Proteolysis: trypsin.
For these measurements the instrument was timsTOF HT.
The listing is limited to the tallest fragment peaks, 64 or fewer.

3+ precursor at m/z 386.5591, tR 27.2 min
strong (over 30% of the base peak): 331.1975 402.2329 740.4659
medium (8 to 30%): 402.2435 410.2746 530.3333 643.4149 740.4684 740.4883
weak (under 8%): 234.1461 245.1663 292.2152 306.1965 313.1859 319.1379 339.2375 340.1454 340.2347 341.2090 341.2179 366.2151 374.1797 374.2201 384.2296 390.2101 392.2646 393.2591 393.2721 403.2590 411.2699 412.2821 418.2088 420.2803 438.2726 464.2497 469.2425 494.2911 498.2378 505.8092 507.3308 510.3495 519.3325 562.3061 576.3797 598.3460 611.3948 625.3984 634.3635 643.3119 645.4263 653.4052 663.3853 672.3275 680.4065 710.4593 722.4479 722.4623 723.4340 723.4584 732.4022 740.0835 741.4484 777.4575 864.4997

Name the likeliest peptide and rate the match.
FGNVPLKAPSK, confident

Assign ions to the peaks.
234.1461: y_2+ | 313.1859: y_3-H2O+ | 319.1379: b_3+ | 331.1975: y_3+ | 339.2375: PLK internal | 384.2296: y_4-H2O+ | 402.2329: y_4+ | 410.2746: PLKA internal | 411.2699: y_8-H2O++ | 418.2088: b_4+ | 498.2378: b_5-NH3+ | 505.8092: y_10++ | 507.3308: PLKAP internal | 530.3333: y_5+ | 625.3984: y_6-H2O+ | 643.4149: y_6+ | 722.4623: y_7-H2O+ | 723.4340: y_7-NH3+ | 740.4659: y_7+

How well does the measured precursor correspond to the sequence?
Calculated m/z: 386.5608; error: -4.3 ppm.